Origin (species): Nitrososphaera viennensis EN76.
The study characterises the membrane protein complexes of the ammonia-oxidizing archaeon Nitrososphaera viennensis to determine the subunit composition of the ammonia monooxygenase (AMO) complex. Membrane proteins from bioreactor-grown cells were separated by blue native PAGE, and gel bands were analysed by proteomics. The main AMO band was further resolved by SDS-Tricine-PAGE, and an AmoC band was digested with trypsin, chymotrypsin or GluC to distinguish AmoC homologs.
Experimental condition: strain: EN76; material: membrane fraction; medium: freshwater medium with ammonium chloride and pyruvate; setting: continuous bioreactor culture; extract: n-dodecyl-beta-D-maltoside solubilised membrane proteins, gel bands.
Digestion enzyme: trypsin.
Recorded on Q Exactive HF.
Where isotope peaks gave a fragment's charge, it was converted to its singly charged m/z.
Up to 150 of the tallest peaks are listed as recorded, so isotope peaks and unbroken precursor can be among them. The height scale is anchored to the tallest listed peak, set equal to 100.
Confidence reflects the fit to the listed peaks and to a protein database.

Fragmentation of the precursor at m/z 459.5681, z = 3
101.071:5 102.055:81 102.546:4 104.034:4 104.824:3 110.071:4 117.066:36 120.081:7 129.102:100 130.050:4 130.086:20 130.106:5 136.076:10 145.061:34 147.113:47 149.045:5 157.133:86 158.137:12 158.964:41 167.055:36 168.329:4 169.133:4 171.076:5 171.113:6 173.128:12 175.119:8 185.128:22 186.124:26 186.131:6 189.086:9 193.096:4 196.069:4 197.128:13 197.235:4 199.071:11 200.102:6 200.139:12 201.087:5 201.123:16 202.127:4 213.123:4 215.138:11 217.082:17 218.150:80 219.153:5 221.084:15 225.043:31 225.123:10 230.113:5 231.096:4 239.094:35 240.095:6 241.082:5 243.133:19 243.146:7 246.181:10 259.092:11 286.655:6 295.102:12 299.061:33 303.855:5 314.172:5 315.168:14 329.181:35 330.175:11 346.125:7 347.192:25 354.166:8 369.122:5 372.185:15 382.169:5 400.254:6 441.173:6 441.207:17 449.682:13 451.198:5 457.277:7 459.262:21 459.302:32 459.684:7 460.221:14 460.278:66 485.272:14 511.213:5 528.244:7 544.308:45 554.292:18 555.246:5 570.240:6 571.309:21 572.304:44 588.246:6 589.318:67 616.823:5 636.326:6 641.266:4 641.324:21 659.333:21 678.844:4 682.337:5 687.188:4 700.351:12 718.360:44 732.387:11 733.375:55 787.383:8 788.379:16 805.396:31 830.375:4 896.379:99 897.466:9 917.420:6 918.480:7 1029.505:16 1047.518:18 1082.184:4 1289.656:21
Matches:
  SGGKELSEELEAK	confident, 99%
Monoisotopic mass: 1375.6831 Da
Bonds covered: 11 of 12
Organism: Nitrososphaera viennensis
Measured neutral mass: 1375.682 Da
Fragment annotation:
* 102.055 = Imm-E
* 117.066 = a2
* 129.102 = y1-H2O
* 130.086 = y1-NH3
* 130.106 = y1-H2O 13C
* 145.061 = b2
* 147.113 = y1
* 200.139 = y2-H2O
* 201.123 = y2-NH3
* 202.127 = y2-NH3 13C
* 218.150 = y2
* 219.153 = y2 13C
* 230.113 = b5^2
* 243.146 = int GGK
* 286.655 = b6^2
* 314.172 = int LEA
* 315.168 = int GKE
* 329.181 = y3-H2O
* 330.175 = b4
* 346.125 = int SEE
* 347.192 = y3
* 372.185 = int GGKE
* 441.207 = b5-H2O
* 544.308 = a6
* 554.292 = b6-H2O
* 571.309 = y5-H2O
* 572.304 = b6
* 589.318 = y5
* 616.823 = y11^2
* 636.326 = y12-H2O^2
* 641.324 = b7-H2O
* 659.333 = b7
* 700.351 = y6-H2O
* 718.360 = y6
* 787.383 = y7-H2O
* 788.379 = b8
* 805.396 = y7
* 917.420 = b9
* 918.480 = y8
* 1029.505 = y9-H2O
* 1047.518 = y9
* 1289.656 = y12